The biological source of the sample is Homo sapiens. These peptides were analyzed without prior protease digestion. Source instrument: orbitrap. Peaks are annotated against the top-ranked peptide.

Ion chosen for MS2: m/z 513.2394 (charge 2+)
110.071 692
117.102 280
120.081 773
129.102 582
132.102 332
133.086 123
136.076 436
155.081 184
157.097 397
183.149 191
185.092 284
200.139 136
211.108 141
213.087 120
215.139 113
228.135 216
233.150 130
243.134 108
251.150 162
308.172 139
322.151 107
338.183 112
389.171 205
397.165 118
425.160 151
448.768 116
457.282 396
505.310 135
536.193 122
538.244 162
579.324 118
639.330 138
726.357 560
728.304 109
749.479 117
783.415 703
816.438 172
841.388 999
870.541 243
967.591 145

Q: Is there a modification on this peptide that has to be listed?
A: The answer is no.

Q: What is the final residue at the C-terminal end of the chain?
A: Leucine or isoleucine, L/I.

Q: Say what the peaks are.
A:
y1 +L: 132.102
y2 +T: 233.150
y5 +FRC: 639.330
y6 +S: 726.357
y7 +D: 841.388
b2 +SP: 185.092
b7++: 397.165
y2-H2O: 215.139
a2: 157.097
imm(F): 120.081

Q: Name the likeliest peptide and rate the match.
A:
#1 SPDSFRCTL (prob. 99%)

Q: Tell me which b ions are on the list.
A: b2 and b7.

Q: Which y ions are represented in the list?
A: y1, y2, y5, y6 and y7.

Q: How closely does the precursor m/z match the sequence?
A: The deviation from the calculated m/z of 513.2397 is -0.5 ppm.